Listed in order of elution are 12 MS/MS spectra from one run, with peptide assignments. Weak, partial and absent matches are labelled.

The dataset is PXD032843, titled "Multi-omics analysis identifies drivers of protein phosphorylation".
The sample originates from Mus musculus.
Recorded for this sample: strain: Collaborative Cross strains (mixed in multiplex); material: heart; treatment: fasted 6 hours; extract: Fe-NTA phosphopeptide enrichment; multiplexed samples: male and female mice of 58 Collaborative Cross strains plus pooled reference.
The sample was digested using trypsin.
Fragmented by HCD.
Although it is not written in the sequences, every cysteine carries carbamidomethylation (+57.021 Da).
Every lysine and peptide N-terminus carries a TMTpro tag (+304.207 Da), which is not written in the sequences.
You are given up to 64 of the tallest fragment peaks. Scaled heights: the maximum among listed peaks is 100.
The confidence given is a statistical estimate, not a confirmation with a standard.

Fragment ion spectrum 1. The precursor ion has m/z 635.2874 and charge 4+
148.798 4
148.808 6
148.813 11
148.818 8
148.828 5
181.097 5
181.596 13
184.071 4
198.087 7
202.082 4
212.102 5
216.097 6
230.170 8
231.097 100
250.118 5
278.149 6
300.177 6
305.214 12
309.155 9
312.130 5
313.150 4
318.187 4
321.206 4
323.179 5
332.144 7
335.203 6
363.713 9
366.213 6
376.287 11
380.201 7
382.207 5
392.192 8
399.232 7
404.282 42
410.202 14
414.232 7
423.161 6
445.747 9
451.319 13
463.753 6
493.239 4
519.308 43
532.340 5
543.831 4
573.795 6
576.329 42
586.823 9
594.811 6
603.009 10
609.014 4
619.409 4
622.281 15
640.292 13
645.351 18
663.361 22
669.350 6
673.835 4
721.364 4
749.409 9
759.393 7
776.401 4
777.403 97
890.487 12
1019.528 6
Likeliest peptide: VDGSNLEGGSQQGPST(+79.97)PPNTPD (confidence 0.60); else VDGSNLEGGSQQGPS(+79.97)TPPNTPD (confidence 0.20); else VDGSNLEGGS(+79.97)QQGPSTPPNTPD (confidence 0.10)
Interpreted peaks for the first candidate:
mz,ion
184.07,int. SN-H2O
198.09,int. SQ-H2O
202.08,int. SN
212.10,int. PN
216.10,int. SQ
231.10,y(2)
305.21,intact tag
309.16,int. PPN
313.15,int. PNT
332.14,y(3)
376.29,a(1)
404.28,b(1)
410.20,int. PPNT
519.31,b(2)
576.33,b(3)
622.28,y(6)-H2O
640.29,y(6)
645.35,b(4)-H2O
663.36,b(4)
749.41,a(5)
759.39,b(5)-H2O
777.40,b(5)
890.49,b(6)
1019.53,b(7)

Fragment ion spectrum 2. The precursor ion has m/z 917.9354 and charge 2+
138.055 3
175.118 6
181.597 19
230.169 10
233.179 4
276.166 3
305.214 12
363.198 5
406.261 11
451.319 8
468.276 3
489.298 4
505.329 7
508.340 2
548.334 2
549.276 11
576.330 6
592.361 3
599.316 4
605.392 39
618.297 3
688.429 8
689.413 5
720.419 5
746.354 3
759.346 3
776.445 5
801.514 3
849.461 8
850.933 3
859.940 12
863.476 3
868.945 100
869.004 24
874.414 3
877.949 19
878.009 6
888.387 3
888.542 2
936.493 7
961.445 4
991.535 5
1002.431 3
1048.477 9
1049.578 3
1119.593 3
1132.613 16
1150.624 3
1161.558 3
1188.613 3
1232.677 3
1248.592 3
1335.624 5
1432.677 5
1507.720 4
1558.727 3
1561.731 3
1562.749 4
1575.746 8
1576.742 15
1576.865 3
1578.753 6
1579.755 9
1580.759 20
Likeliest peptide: PSSLSSQQS(+79.97)WSTR (confidence 0.99)
PTMs: phosphorylation on S9
Mass error: -1.1 ppm
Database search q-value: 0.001
Interpreted peaks:
mz,ion
175.12,y(1)
276.17,y(2)
305.21,intact tag
363.20,y(3)
489.30,b(2)
548.33,a(3)
549.28,y(4)
576.33,b(3)
618.30,y(5)-H3PO4
689.41,b(4)
746.35,y(6)-H3PO4
776.45,b(5)
863.48,b(6)
868.95,precursor-H3PO4++
874.41,y(7)-H3PO4
961.45,y(8)-H3PO4
991.54,b(7)
1048.48,y(9)-H3PO4
1119.59,b(8)
1161.56,y(10)-H3PO4
1188.61,b(9)-H3PO4
1248.59,y(11)-H3PO4
1335.62,y(12)-H3PO4

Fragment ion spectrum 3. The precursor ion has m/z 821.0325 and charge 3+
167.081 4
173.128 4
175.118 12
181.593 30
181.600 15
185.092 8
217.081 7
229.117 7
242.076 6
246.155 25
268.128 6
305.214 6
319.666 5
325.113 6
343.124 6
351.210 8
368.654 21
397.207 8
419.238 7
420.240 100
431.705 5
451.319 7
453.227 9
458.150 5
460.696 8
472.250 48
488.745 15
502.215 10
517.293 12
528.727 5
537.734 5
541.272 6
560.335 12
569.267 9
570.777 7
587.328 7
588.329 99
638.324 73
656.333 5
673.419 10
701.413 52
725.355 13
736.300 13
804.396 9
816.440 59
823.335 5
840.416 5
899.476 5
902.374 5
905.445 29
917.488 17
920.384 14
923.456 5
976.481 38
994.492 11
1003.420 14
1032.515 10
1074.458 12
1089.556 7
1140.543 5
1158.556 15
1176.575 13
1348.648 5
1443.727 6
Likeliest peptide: DPALDTN(+0.98)GSLAT(+79.97)PSPS(+79.97)PEAR (confidence 0.90)
PTMs: deamidation on N7, phosphorylation on T12 and phosphorylation on S16
Mass error: -1.1 ppm
Interpreted peaks:
mz,ion
167.08,int. PS-H2O
175.12,y(1)
185.09,int. PS
217.08,int. DT
229.12,int. LD
246.16,y(2)
305.21,intact tag
319.67,y(6)-H3PO4++
368.65,y(6)++
397.21,int. PALD
420.24,b(1)
460.70,y(8)++
472.25,y(4)
502.22,y(9)-H3PO4++
517.29,b(2)
537.73,y(10)-H3PO4++
541.27,y(5)-H3PO4
560.34,a(3)
588.33,b(3)
638.32,y(6)-H3PO4
673.42,a(4)
701.41,b(4)
725.36,y(7)-H3PO4
736.30,y(6)
816.44,b(5)
823.34,y(7)
899.48,b(6)-H2O
902.37,y(8)-H2O
917.49,b(6)
920.38,y(8)
1003.42,y(9)-H3PO4
1032.52,b(7)
1074.46,y(10)-H3PO4
1158.56,b(9)-H2O
1176.58,b(9)
1443.73,b(12)-H3PO4

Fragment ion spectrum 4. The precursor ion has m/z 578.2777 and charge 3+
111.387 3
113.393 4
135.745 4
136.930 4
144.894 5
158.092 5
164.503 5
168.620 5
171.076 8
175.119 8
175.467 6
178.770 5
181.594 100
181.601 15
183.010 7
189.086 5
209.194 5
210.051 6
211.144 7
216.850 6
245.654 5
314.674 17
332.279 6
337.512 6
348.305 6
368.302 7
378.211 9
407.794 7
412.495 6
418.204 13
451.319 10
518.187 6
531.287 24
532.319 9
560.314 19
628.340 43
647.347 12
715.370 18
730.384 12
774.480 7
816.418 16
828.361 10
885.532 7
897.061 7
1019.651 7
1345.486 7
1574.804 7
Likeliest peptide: S(+79.97)WSTATSPLGGER (confidence 0.65); else SWS(+79.97)TATSPLGGER (confidence 0.30)
Interpreted peaks for the first candidate:
mz,ion
158.09,y(1)-NH3
175.12,y(1)
314.67,y(6)++
418.20,y(4)
531.29,y(5)
560.31,b(2)-H3PO4
628.34,y(6)
647.35,b(3)-H3PO4
715.37,y(7)
816.42,y(8)
828.36,b(4)-H2O

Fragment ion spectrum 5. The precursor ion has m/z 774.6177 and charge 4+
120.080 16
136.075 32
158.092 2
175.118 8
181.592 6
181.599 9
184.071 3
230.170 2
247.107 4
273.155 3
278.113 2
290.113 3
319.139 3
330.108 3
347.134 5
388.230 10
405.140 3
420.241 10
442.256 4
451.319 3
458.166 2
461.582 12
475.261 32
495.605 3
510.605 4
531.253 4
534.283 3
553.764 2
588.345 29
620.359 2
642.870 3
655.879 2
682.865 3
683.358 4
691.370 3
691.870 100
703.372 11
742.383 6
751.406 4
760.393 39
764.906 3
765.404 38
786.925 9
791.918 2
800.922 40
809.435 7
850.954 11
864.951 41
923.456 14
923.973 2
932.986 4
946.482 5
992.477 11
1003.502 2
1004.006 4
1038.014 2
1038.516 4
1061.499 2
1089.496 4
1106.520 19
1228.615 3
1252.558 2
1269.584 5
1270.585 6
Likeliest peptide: N(+0.98)GLHRPVSTDFAQYNS(+79.97)YGDISGGVR (confidence 0.90)
PTMs: deamidation on N1 and phosphorylation on S16
Mass error: -1.7 ppm
Interpreted peaks:
mz,ion
120.08,imm F
136.08,imm Y
158.09,y(1)-NH3
175.12,y(1)
278.11,int. YN
388.23,y(4)
420.24,b(1)
442.26,b(5)++
461.58,b(10)+++
475.26,y(5)
510.61,b(11)+++
534.28,b(12)+++
553.76,y(11)-H3PO4++
588.35,y(6)
682.87,b(10)-H2O++
683.36,b(10)-NH3++
691.87,b(10)++
703.37,y(7)
742.38,y(8)-H2O
760.39,y(8)
765.40,b(11)++
791.92,b(12)-H2O++
800.92,b(12)++
864.95,b(13)++
923.46,y(9)
946.48,b(14)++
992.48,y(10)-H3PO4
1003.50,b(15)++
1004.01,b(15)++ 13C
1038.01,b(16)-H3PO4++
1038.52,b(16)-H3PO4++ 13C
1106.52,y(11)-H3PO4
1269.58,y(12)-H3PO4
1270.59,y(12)-H3PO4 13C

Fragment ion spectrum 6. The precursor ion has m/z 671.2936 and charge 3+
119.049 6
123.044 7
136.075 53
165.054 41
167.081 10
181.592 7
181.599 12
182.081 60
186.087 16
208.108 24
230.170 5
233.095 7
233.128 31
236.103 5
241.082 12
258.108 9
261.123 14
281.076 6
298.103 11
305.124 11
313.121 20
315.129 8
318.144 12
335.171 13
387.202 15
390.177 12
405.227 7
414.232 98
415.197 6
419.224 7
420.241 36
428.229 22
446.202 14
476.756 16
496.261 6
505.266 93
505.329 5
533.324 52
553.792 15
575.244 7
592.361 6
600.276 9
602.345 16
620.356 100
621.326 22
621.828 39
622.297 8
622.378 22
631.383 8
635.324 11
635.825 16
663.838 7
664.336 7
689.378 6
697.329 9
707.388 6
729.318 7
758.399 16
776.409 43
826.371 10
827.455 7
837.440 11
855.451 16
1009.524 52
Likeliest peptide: DLSSS(+79.97)PPGPYGQEMY (confidence 0.98)
PTMs: phosphorylation on S5
Mass error: -0.8 ppm
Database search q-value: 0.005
Peptide ends: one end was not made by the enzyme
Interpreted peaks:
mz,ion
136.08,imm Y
182.08,y(1)
313.12,y(2)
315.13,int. GQE
318.14,int. GPY
415.20,int. PGPY
420.24,b(1)
446.20,int. PYGQ
505.33,a(2)
533.32,b(2)
575.24,int. PYGQE
592.36,a(3)
600.28,int. PGPYGQ
602.35,b(3)-H2O
620.36,b(3)
689.38,b(4)-H2O
707.39,b(4)
776.41,b(5)-H3PO4

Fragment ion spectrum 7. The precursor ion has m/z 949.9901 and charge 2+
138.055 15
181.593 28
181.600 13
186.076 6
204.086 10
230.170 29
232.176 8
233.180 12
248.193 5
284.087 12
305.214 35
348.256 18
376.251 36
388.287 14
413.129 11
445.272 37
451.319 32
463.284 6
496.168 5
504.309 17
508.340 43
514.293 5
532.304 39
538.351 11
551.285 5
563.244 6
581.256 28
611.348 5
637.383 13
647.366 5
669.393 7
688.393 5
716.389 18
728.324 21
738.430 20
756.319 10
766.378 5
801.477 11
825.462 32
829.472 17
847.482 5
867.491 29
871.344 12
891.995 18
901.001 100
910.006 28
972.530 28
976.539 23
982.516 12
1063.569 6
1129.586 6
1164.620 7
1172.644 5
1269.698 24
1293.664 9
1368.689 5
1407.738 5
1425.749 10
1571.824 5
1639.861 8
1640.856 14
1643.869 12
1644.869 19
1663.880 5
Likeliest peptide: ASS(+79.97)PSLFSTEGK (confidence 0.95)
PTMs: phosphorylation on S3
Mass error: -1.4 ppm
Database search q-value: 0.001
Interpreted peaks:
mz,ion
305.21,intact tag
348.26,a(1)
376.25,b(1)
445.27,b(2)-H2O
451.32,y(1)
463.28,b(2)
508.34,y(2)
532.30,b(3)-H3PO4
637.38,y(3)
716.39,b(5)-H3PO4
738.43,y(4)
825.46,y(5)
829.47,b(6)-H3PO4
901.00,precursor-H3PO4++
972.53,y(6)
976.54,b(7)-H3PO4
1063.57,b(8)-H3PO4
1164.62,b(9)-H3PO4
1172.64,y(8)
1269.70,y(9)
1293.66,b(10)-H3PO4
1425.75,y(11)-H3PO4

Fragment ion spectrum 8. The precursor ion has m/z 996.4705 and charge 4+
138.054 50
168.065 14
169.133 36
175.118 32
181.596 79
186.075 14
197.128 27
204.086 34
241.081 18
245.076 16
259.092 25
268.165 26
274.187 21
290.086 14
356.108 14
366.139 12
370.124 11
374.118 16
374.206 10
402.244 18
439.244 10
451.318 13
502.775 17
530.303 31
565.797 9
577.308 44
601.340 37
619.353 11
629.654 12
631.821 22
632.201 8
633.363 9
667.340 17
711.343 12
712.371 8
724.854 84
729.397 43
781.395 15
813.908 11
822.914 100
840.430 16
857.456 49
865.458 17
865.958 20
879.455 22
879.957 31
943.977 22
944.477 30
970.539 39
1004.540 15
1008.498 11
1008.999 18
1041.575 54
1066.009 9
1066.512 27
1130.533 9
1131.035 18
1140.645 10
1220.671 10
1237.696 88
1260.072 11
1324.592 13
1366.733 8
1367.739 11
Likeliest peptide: RGN(+0.98)NSAVGSNADLT(+79.97)IEEDEEEEPVALQQAQQVR at M+1 (confidence 0.80); else RGNN(+0.98)SAVGSNADLT(+79.97)IEEDEEEEPVALQQAQQVR at M+1 (confidence 0.10)
Interpreted peaks for the first candidate:
mz,ion
169.13,int. PV-CO
175.12,y(1)
197.13,int. PV
241.08,int. EE-H2O
245.08,int. ED
259.09,int. EE
268.17,int. PVA
274.19,y(2)
356.11,int. EED-H2O
374.12,int. EED
374.21,b(4)++
402.24,y(3)
502.78,b(7)++
530.30,y(4)
565.80,b(9)-H2O++
601.34,y(5)
619.35,y(11)++
631.82,b(10)++
633.36,b(3)
667.34,b(11)++
712.37,y(6)-NH3
724.85,b(12)++
729.40,y(6)
781.40,b(13)++
822.91,b(14)-H3PO4++
840.43,y(7)-NH3
857.46,y(7)
879.46,b(15)-H3PO4++
879.96,b(15)-H3PO4++ 13C
943.98,b(16)-H3PO4++
944.48,b(16)-H3PO4++ 13C
970.54,y(8)
1004.54,b(7)
1008.50,b(17)-H3PO4++
1009.00,b(17)-H3PO4++ 13C
1041.58,y(9)
1066.01,b(18)-H3PO4++
1066.51,b(18)-H3PO4++ 13C
1130.53,b(19)-H3PO4++
1131.04,b(19)-H3PO4++ 13C
1140.65,y(10)
1220.67,y(11)-NH3
1237.70,y(11)
1366.73,y(12)
1367.74,y(12) 13C

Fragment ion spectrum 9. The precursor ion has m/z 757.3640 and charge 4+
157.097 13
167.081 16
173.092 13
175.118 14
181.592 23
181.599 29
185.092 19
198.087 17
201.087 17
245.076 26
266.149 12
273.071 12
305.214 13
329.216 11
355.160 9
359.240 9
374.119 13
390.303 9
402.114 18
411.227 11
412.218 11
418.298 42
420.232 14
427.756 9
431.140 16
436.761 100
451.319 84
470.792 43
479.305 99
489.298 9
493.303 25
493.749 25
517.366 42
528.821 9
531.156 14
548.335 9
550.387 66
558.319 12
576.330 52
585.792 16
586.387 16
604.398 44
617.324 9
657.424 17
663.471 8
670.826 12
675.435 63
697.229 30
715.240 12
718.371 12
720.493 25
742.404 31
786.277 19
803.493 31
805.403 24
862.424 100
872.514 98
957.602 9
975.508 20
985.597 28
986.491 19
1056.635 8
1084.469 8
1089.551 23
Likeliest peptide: PSSPS(+79.97)PM(+15.99)PSSTPSPSLNLGSTEEAIR (confidence 0.85)
PTMs: phosphorylation on S5 and oxidation on M7
Mass error: -0.2 ppm
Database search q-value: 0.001
Interpreted peaks:
mz,ion
175.12,y(1)
305.21,intact tag
359.24,y(3)
412.22,int. PSLN
489.30,b(2)
548.34,a(3)
558.32,b(3)-H2O
576.33,b(3)
617.32,y(5)
718.37,y(6)
742.40,b(5)-H3PO4
805.40,y(7)
862.42,y(8)
975.51,y(9)
986.49,b(7)-H3PO4
1084.47,b(7)
1089.55,y(10)

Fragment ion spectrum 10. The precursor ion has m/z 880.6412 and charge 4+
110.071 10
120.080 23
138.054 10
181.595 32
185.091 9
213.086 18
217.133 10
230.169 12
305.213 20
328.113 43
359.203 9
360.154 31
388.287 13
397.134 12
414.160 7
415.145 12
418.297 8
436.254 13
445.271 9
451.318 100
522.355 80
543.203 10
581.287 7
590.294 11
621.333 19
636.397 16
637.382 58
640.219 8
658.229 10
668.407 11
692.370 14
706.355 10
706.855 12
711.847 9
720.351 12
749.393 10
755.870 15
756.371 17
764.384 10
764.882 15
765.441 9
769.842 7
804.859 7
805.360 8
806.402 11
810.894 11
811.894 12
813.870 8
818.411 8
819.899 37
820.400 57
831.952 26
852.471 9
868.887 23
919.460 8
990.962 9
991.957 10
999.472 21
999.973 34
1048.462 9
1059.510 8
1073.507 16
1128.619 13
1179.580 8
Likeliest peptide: MGQAGS(+79.97)TIS(+79.97)NSHAQPFDFPDDSQNAK at M+1 (confidence 0.30); else MGQAGS(+79.97)TISNS(+79.97)HAQPFDFPDDSQNAK at M+1 (confidence 0.25); else MGQAGS(+79.97)TISNSHAQPFDFPDDS(+79.97)QN(+0.98)AK (confidence 0.25); else MGQAGST(+79.97)IS(+79.97)NSHAQPFDFPDDSQNAK at M+1 (confidence 0.05)
Interpreted peaks for the first candidate:
mz,ion
110.07,imm H
120.08,imm F
305.21,intact tag
328.11,int. PDD
360.15,int. PFD
415.15,int. PDDS
436.25,b(1)
451.32,y(1)
522.36,y(2)
543.20,int. PDDSQ
581.29,y(8)-NH3++
621.33,b(3)
636.40,y(3)
692.37,b(4)
711.85,y(10)-H2O++
749.39,b(5)
804.86,b(13)-H3PO4++
805.36,b(13)-H3PO4++ 13C
818.41,b(6)-H3PO4
868.89,b(14)-H3PO4++
919.46,b(7)-H3PO4
1048.46,b(17)-H3PO4++

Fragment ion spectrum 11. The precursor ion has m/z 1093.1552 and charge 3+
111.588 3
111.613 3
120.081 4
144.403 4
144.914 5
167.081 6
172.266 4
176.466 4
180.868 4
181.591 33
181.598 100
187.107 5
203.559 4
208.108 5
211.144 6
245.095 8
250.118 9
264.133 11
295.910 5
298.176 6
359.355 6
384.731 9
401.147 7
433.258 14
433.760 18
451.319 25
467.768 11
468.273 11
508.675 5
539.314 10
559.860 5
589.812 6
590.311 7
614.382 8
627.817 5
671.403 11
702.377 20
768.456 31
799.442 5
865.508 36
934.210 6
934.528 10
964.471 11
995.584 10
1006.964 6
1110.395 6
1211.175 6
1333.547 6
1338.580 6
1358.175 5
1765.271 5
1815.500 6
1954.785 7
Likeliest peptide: YAYFNGCSSPTAPLS(+79.97)PM(+15.99)S(+79.97)PPGYK at M+1 (confidence 0.35); else YAYFN(+0.98)GCS(+79.97)S(+79.97)PTAPLSPM(+15.99)SPPGYK (confidence 0.25); else YAYFNGCSS(+79.97)PTAPLSPM(+15.99)S(+79.97)PPGYK at M+1 (confidence 0.20); else YAYFNGCS(+79.97)SPTAPLSPM(+15.99)S(+79.97)PPGYK at M+1 (confidence 0.05)
Interpreted peaks for the first candidate:
mz,ion
120.08,imm F
384.73,y(4)++
433.26,y(5)++
433.76,y(5)++ 13C
451.32,y(1)
467.77,y(6)-H3PO4++
468.27,b(1)
539.31,b(2)
589.81,y(8)-H3PO4++
590.31,y(8)-H3PO4++ 13C
614.38,y(2)
671.40,y(3)
702.38,b(3)
768.46,y(4)
865.51,y(5)
934.53,y(6)-H3PO4

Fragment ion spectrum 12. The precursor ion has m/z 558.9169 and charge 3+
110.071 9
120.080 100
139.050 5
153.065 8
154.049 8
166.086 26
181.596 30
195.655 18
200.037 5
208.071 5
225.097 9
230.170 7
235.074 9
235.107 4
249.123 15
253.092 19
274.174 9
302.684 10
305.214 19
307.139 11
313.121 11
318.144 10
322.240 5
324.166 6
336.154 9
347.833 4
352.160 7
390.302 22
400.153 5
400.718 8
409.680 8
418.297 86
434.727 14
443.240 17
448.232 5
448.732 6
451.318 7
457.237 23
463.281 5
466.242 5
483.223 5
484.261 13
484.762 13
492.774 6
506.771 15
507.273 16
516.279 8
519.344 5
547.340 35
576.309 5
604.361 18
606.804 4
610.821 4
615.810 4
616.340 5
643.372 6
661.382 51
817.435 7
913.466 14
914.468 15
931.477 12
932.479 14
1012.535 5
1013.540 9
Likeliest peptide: IEGGSS(+79.97)NVFSM(+15.99)F (confidence 0.60); else IEGGS(+79.97)SNVFSM(+15.99)F (confidence 0.40)
Interpreted peaks for the first candidate:
mz,ion
120.08,imm F
166.09,y(1)
235.07,int. SM(+15.99)
235.11,int. FS
249.12,y(2)-CH4SO
305.21,intact tag
313.12,y(2)
336.15,y(3)-CH4SO
390.30,a(1)
400.15,y(3)
418.30,b(1)
483.22,y(4)-CH4SO
519.34,a(2)
547.34,b(2)
604.36,b(3)
643.37,b(4)-H2O
661.38,b(4)
817.44,b(6)-H3PO4
931.48,b(7)-H3PO4
932.48,b(7)-H3PO4 13C